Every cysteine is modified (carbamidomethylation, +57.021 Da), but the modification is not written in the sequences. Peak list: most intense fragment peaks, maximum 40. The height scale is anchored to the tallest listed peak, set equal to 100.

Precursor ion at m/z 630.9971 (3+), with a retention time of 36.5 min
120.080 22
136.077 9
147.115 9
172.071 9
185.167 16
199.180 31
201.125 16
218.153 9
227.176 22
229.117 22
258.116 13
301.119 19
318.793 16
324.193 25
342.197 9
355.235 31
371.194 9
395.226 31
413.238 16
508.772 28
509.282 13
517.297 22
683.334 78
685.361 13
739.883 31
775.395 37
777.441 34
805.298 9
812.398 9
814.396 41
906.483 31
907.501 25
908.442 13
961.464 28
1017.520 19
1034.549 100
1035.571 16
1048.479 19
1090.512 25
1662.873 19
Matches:
1) EVLAIASDALDGFKNEAK | fairly confident
Mods: none
Formula: C83H135N21O29
Precursor error: -2.1 ppm
Explained intensity: 36%
Cleavages seen: 7 of 17
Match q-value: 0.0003
Observed mass: 1889.969 Da
Order not fixed by the main ion series: E1-V2, A6-L10, D11-E16
What each peak is: y13++ 683.334, y15++ 775.395, y14++ 739.883, b4-H2O+ 395.226, b3-H2O+ 324.193, Imm-F 120.080, b2+ 229.117, y16+ 1662.873, a2+ 201.125, b4+ 413.238, y8+ 908.442, y1+ 147.115, y2+ 218.153, b3+ 342.197

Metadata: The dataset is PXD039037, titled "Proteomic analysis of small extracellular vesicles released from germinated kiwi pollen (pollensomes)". In terms of species, the sample is from Actinidia chinensis. Experimental condition: material: extracellular vesicles from pollen; treatment: germinated pollen; medium: germination medium (10% sucrose, boric acid, calcium nitrate). The digestion used trypsin. Instrument | TripleTOF 6600.